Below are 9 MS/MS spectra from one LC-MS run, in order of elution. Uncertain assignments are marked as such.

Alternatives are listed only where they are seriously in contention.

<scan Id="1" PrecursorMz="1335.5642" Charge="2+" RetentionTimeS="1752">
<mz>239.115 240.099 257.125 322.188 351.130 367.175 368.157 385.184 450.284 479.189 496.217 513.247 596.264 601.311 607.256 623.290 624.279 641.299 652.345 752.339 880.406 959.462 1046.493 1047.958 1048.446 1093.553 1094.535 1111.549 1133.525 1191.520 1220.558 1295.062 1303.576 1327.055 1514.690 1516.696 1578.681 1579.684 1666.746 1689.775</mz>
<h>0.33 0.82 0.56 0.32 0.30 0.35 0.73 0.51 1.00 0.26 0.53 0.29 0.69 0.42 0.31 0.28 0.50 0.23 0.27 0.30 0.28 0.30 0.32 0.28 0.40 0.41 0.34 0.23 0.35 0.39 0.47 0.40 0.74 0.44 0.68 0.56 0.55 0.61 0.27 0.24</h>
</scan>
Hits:
#1 FGANAN(deam)GNGNSSPNM(ox)SSSGSYSDFRK	weak
#2 FGANANGN(deam)GNSSPNM(ox)SSSGSYSDFRK	very weak
#3 FGAN(deam)ANGNGNSSPNM(ox)SSSGSYSDFRK	very weak
Fragment annotation (top candidate):
mz,ion
257.125,ANA internal
450.284,y3+
652.345,y5+
959.462,y8+
1046.493,y9+
1133.525,y10+
1220.558,y11+
1327.055,precursor-NH3++
1514.690,y14-CH4SO+
1578.681,y14+
1579.684,y14+ isotope

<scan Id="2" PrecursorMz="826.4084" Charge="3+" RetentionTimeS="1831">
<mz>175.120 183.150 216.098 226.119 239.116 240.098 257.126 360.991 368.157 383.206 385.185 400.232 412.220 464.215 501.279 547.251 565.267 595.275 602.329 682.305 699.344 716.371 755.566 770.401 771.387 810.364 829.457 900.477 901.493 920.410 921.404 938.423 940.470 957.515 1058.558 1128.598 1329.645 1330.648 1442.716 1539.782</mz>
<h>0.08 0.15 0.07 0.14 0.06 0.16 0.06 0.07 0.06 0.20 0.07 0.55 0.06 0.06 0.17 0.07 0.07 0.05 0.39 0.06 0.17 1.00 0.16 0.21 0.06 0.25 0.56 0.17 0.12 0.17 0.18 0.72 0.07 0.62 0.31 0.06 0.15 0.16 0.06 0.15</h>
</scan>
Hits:
#1 KYSESSQQPLN(-nh3)SSTGAINTTPQR	moderate
Fragment annotation:
mz,ion
175.120,y1+
216.098,SQ internal
226.119,QP internal
257.126,QQ internal
383.206,y3-NH3+
400.232,y3+
501.279,y4+
595.275,b5+
602.329,y5+
682.305,b6+
699.344,y6-NH3+
716.371,y6+
770.401,y15++
810.364,b7+
829.457,y7+
920.410,b8-H2O+
921.404,b8-NH3+
938.423,b8+
957.515,y9+
1058.558,y10+
1329.645,y13+
1330.648,y13+ isotope
1442.716,y14+
1539.782,y15+

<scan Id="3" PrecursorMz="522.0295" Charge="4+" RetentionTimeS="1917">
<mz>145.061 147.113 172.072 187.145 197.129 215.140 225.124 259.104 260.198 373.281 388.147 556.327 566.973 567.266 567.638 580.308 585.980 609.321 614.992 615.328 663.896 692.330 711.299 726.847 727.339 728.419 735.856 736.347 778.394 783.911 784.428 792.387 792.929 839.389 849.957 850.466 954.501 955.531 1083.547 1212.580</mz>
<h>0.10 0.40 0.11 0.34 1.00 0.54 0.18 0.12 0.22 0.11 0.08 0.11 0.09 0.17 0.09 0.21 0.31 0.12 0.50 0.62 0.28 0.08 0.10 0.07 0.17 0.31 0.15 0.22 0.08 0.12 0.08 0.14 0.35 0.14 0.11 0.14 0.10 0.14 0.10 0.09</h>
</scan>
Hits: no reliable match

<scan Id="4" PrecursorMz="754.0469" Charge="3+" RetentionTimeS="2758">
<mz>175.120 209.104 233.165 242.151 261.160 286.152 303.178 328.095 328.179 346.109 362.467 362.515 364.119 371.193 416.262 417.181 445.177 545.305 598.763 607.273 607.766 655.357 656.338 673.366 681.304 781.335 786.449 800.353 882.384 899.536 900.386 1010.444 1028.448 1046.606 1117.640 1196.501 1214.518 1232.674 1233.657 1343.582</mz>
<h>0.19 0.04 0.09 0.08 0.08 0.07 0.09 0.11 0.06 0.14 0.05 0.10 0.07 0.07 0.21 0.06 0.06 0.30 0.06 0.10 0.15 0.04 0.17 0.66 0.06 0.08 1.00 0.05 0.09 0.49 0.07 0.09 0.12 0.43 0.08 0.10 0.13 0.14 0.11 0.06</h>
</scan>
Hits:
#1 ESM(ox)VAHQTQN(deam)AFLLQEIQR	very strong
Species: Dictyostelium discoideum
Fragment annotation:
mz,ion
175.120,y1+
209.104,AH internal
233.165,FL-CO internal
242.151,LQ internal
261.160,FL internal
286.152,y2-NH3+
303.178,y2+
328.179,y5-H2O++
346.109,b3-H2O+
364.119,b3+
371.193,LQE internal
416.262,y3+
445.177,b4-H2O+
545.305,y4+
598.763,b11-H2O++
607.766,b11++
655.357,y5-H2O+
656.338,y5-NH3+
673.366,y5+
681.304,b12++
781.335,b7-H2O+
786.449,y6+
882.384,b8-H2O+
899.536,y7+
900.386,b8+
1010.444,b9-H2O+
1028.448,b9+
1046.606,y8+
1117.640,y9+
1196.501,b11-H2O+
1214.518,b11+
1232.674,y10+
1343.582,b12-H2O+

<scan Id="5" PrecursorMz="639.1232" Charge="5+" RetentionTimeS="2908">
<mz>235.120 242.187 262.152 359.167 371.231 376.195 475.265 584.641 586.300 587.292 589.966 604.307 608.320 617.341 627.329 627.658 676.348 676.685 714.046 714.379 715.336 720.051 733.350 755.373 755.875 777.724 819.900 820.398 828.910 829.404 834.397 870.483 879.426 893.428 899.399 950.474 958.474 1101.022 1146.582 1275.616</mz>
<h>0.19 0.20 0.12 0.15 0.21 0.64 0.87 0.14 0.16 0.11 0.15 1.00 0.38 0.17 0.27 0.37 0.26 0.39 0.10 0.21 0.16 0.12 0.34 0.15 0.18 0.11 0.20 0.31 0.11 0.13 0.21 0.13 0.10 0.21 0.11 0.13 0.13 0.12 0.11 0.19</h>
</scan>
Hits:
#1 IKELESSRPVETFPHEFLW(diox)TEEVNSR	very weak
Fragment annotation:
mz,ion
235.120,PH internal
242.187,b2+
262.152,y2+
359.167,y3-NH3+
371.231,b3+
376.195,y3+
475.265,y4+
586.300,y5-H2O+
604.307,y5+
627.329,b16+++
627.658,b16+++ isotope
676.348,b17+++
676.685,b17+++ isotope
714.046,b18+++
714.379,b18+++ isotope
715.336,y6-H2O+
733.350,y6+
834.397,y7+

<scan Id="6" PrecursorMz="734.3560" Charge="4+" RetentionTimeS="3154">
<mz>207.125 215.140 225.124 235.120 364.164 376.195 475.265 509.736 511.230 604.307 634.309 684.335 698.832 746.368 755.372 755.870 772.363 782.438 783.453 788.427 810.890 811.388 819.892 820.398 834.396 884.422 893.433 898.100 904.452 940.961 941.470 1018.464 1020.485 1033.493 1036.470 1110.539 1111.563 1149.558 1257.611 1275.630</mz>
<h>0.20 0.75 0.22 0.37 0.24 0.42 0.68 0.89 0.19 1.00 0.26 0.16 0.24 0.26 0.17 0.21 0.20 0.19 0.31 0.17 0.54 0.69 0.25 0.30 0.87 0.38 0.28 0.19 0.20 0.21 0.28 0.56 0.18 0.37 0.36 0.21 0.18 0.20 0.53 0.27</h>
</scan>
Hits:
#1 ELESSRPVETFPHEFLW(ox)TEEVNSR	weak
Fragment annotation:
mz,ion
207.125,PH-CO internal
215.140,a2+
225.124,b2-H2O+
235.120,PH internal
364.164,PHE internal
376.195,y3+
475.265,y4+
509.736,y8-H2O++
511.230,FPHE internal
604.307,y5+
684.335,b6-H2O+
746.368,b13-H2O++
755.372,b13++
755.870,b13++ isotope
810.890,b14-H2O++
811.388,b14-NH3++
819.892,b14++
820.398,b14++ isotope
834.396,y7+
884.422,b15-H2O++
893.433,b15++
898.100,y22+++
940.961,b16-H2O++
941.470,b16-NH3++
1018.464,y8-H2O+
1036.470,y8+
1110.539,b10-H2O+
1149.558,y9+
1257.611,b11-H2O+
1275.630,b11+

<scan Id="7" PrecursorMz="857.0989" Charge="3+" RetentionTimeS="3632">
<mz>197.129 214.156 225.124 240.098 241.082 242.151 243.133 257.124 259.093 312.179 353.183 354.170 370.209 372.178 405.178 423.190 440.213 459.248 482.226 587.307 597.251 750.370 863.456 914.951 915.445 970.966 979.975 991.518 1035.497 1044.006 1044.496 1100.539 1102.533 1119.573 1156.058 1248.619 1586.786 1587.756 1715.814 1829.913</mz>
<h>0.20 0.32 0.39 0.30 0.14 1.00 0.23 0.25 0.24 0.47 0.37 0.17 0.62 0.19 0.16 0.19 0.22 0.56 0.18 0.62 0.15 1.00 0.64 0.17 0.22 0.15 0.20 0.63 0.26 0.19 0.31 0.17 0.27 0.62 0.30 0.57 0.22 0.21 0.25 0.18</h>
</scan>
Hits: unassigned

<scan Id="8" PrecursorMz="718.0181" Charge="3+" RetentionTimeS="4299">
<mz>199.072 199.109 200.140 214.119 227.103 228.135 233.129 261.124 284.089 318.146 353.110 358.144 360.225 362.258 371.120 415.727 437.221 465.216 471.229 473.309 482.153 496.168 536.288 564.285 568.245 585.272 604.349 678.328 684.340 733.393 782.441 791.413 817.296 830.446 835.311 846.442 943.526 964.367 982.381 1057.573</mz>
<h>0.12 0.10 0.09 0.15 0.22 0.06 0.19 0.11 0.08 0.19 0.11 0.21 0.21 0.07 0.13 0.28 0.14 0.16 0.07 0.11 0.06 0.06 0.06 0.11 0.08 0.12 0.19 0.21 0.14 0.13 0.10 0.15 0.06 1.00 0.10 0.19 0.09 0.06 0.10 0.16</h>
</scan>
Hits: no confident match

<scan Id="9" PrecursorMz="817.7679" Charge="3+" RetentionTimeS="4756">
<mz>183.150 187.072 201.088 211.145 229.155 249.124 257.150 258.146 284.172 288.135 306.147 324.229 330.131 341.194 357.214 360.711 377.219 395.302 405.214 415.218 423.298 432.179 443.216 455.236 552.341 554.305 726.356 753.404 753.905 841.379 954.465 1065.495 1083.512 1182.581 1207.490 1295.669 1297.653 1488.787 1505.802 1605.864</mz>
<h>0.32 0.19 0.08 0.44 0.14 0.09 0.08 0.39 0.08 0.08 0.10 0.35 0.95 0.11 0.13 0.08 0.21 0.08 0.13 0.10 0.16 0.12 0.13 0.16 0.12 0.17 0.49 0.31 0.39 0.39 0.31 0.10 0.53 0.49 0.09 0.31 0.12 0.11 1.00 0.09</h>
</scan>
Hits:
#1 GEE(me)LFTGVVPILVELDGDVNGHK	moderate
#2 GE(me)ELFTGVVPILVELDGDVNGHK	very weak
Species: Aequorea victoria
Fragment annotation (top candidate):
mz,ion
183.150,PI-CO internal
187.072,b2+
211.145,PI internal
229.155,E(me)L-CO internal
249.124,FT internal
257.150,E(me)L internal
258.146,TGV internal
284.172,y2+
288.135,FTG-H2O internal
306.147,FTG internal
324.229,PIL internal
330.131,b3+
341.194,y3+
357.214,TGVV internal
405.214,FTGV internal
415.218,a4+
423.298,VPIL internal
443.216,b4+
455.236,y4+
552.341,PILVE internal
554.305,y5+
726.356,y7+
753.404,y14++
753.905,y14++ isotope
841.379,y8+
954.465,y9+
1065.495,y10-H2O+
1083.512,y10+
1182.581,y11+
1295.669,y12+
1488.787,y14-NH3+
1505.802,y14+

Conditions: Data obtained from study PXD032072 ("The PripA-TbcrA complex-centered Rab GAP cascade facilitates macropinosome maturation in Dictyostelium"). Sample source (organism): Dictyostelium discoideum. Protease: trypsin. Instrument: Q Exactive (fragmentation by HCD).